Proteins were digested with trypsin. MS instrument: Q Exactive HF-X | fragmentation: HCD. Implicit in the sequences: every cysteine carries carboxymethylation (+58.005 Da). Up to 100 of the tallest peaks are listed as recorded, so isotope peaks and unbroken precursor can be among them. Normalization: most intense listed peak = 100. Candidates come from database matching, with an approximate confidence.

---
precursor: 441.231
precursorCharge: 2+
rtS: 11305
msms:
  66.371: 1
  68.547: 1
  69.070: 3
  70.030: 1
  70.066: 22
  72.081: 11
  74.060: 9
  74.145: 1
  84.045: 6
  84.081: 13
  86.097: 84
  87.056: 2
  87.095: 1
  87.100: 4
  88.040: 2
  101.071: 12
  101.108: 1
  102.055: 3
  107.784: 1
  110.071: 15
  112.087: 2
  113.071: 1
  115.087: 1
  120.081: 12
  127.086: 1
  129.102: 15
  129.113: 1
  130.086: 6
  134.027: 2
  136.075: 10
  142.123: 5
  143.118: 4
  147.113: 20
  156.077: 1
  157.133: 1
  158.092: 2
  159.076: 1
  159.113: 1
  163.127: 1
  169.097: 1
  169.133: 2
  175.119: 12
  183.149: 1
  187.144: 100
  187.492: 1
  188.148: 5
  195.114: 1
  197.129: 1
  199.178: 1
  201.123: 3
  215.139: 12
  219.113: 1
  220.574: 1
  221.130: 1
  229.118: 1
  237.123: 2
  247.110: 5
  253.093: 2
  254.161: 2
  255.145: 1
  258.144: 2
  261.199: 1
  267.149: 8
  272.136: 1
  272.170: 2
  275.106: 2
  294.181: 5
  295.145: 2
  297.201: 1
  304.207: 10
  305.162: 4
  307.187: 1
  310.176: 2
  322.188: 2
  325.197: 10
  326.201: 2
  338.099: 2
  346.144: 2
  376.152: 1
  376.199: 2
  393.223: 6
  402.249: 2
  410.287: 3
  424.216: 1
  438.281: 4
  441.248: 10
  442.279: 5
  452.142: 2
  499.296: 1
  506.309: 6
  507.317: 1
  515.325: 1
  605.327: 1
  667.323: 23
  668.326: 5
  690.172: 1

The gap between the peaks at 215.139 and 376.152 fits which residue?
The observed gap, 161.013, agrees with the residue mass of cysteine (C) with carboxymethylation, 161.015.

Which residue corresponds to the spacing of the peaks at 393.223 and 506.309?
The difference is 113.086, which corresponds to leucine or isoleucine (L/I), residue mass 113.084.

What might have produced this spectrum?
TICLAFR 0.99

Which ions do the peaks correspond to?
74.060 a1
86.097 immonium L/I
87.100 immonium L/I isotope
112.087 immonium R-NH3
120.081 immonium F
129.113 immonium R
158.092 y1-NH3
175.119 y1
187.144 a2
188.148 a2 isotope
197.129 b2-H2O
215.139 b2
219.113 internal AF
247.110 internal IC-CO
275.106 internal IC
305.162 y2-NH3
322.188 y2
346.144 internal CLA
376.152 b3
376.199 y3-NH3
393.223 y3
506.309 y4
507.317 y4 isotope
667.323 y5
668.326 y5 isotope